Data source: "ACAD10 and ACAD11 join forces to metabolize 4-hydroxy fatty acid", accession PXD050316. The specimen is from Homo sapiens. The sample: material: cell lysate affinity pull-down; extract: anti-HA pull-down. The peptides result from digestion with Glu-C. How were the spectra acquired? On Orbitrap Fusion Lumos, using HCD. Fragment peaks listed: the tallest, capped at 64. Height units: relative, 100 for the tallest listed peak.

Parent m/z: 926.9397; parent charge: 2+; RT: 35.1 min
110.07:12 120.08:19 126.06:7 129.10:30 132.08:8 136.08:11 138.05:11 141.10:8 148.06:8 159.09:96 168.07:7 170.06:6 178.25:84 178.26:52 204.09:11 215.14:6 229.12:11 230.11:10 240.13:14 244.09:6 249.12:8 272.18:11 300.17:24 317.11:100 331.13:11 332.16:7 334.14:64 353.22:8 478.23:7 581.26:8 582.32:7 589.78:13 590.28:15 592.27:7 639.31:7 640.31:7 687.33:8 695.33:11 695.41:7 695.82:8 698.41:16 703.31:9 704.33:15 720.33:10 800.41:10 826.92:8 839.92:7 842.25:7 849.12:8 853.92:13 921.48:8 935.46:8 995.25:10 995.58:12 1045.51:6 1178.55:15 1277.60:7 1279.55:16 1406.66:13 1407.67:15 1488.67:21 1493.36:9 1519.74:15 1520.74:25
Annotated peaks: [(148.06, "y1 +E"), (334.14, "y2 +W"), (249.12, "b2 +FT"), (478.23, "b4 +TQ"), (592.27, "b5 +N"), (720.33, "b6 +Q"), (935.46, "b8 +KS"), (1178.55, "b10 +QD"), (589.78, "b10++"), (1277.60, "b11 +V"), (639.31, "b11++"), (1406.66, "b12 +E"), (1519.74, "b13 +L"), (332.16, "b3-H2O"), (703.31, "b6-NH3"), (1045.51, "b9-H2O"), (581.26, "b10-NH3++"), (331.13, "internal SQD"), (120.08, "imm F"), (159.09, "imm W"), (590.28, "b10++ isotope"), (1407.67, "b12 isotope"), (1520.74, "b13 isotope")]
Shortlist:
1) FTTQNQKSQDVELWE: 99%
PTMs: none | Elemental formula: C81H121N21O29 | Calculated mass: 1851.8639 Da | Mass error: +0.5 ppm | Bonds covered: 10 of 14 | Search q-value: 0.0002 | Protein match: LIM domain and actin-binding protein 1 (LIMA1, Q9UHB6) | Residues: 719-733 | Taxon: Homo sapiens | Neutral mass: 1851.865 Da | Order not shown by the fragments: F1-T2, T3-Q4, K7-S8, Q9-D10